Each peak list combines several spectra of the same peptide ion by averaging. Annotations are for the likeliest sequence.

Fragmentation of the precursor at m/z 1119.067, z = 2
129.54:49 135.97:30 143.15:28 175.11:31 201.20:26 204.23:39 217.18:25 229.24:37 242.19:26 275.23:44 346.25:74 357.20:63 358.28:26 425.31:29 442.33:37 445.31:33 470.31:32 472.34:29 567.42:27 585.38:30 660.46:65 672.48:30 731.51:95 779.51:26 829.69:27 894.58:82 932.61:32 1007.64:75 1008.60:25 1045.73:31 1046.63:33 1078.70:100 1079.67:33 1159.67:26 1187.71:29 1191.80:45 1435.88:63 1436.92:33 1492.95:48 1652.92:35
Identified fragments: 204.23 (y2 +GK), 275.23 (y3 +A), 346.25 (y4 +A), 445.31 (y5 +V), 660.46 (y8 +GSA), 731.51 (y9 +A), 894.58 (y10 +Y), 1007.64 (y11 +L), 1078.70 (y12 +A), 1191.80 (y13 +L), 1435.88 (y15 +PF), 1492.95 (y16 +G), 1652.92 (y17 +C[+57.0215]), 242.19 (b3 +AGL), 357.20 (b4 +D), 470.31 (b5 +L), 585.38 (b6 +D), 1046.63 (b10), 1159.67 (b11 +L), 567.42 (b6-H2O), 442.33 (a5), 135.97 (immonium Y), 1008.60 (y11 iso1), 1079.67 (y12 iso1), 1436.92 (y15 iso1)
Putative peptide: AGLDLDC[+57.0215]GPFLALYAGSAVAAGK
Certainty: high
Runners-up: none close
Mods: carbamidomethylation on C7; Calculated monoisotopic mass: 2236.1198 Da; Intensity explained: 72%; Bond coverage: 16 of 22; Stretches of unproven order: A1-L3, P9-F10, G16-A18, G22-K23

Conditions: Sample source (organism): Zea mays. Peptides were fragmented with HCD. Fragments were measured at unit resolution, so match them within 0.5 m/z.